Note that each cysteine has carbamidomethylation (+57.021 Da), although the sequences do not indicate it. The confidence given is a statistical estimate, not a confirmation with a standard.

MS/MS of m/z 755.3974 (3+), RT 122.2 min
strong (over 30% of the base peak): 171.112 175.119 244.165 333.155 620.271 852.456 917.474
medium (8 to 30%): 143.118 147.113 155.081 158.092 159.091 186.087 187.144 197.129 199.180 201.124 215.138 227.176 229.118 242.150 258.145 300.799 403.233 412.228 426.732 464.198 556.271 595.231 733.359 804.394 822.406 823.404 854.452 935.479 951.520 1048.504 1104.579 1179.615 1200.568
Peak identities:
- 143.118: a2
- 147.113: y1
- 171.112: b2
- 242.150: b3
- 258.145: y2-NH3
- 412.228: y3
- 426.732: y7^2
- 852.456: y7
- 951.520: y8
- 1200.568: b12
Plausible peptides: {"GLATTGNEDILDIVPTEIHQK": "90%"}
Precursor error: +0.3 ppm
Bond coverage: 7 of 20
From protein: Fructose-1,6-bisphosphatase 1 (Fbp1, P19112)
Taxon: Rattus norvegicus
Termini: one end was not made by the enzyme
Order taken from the database: G1-L2, T4-D12, P15-I18, H19-Q20

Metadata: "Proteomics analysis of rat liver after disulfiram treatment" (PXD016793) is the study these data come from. The sample under study is from Rattus norvegicus. Sample conditions: strain: Sprague-Dawley; material: liver; treatment: disulfiram; dose: 100 mg/kg body weight; medium: standard diet; time: 12 weeks. The peptides result from digestion with trypsin. Spectra were recorded on Q Exactive using HCD fragmentation.